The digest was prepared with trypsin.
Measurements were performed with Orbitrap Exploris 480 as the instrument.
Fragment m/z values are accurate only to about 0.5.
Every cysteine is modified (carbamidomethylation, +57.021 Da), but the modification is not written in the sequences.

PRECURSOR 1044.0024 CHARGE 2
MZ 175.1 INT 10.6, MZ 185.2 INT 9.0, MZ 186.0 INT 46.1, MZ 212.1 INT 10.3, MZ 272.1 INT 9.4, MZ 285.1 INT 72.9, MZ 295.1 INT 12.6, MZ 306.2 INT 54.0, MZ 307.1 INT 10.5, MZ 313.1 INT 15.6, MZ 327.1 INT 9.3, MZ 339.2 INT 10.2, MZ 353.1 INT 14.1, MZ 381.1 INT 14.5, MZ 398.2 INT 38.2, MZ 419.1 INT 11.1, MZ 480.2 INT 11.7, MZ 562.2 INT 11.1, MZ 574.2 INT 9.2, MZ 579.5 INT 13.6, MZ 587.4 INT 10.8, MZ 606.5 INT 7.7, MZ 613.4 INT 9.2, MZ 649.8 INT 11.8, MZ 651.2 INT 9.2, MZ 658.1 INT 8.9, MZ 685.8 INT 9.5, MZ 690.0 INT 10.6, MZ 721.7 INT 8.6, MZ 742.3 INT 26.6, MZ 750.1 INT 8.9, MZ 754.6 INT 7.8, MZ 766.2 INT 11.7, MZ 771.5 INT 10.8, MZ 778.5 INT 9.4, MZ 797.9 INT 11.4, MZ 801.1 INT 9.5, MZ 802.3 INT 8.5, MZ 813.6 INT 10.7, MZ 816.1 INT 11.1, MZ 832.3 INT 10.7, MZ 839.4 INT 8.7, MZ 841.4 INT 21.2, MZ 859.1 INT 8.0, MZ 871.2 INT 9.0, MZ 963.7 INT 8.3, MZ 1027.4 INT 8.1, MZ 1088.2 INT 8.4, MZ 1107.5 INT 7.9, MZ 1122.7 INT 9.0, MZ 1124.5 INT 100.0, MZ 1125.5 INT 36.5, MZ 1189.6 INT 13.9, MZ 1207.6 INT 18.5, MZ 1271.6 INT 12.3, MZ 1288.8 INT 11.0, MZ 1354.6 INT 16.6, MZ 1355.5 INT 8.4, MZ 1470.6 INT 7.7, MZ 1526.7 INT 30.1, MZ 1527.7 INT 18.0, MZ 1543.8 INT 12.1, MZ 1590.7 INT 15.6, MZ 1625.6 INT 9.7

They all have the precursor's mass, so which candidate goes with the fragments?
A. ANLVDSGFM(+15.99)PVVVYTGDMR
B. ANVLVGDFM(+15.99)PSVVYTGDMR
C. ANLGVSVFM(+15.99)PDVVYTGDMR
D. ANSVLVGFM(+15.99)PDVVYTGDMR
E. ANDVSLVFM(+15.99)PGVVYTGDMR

Answer: B, ANVLVGDFM(+15.99)PSVVYTGDMR. How many b and y ions match? 7 for A, 14 for B, 6 for C, 7 for D and 7 for E.

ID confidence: confident, 99%
What each peak is: {"175.1": "y1+", "186.0": "b2+", "285.1": "b3+", "306.2": "y2+", "381.1": "b4-NH3+", "398.2": "b4+", "480.2": "b5-NH3+", "562.2": "y5-NH3+", "742.3": "y6+", "841.4": "y7+", "1027.4": "y9+", "1107.5": "y10-NH3+", "1124.5": "y10+", "1125.5": "y10+ isotope", "1271.6": "y11+", "1590.7": "y14+"}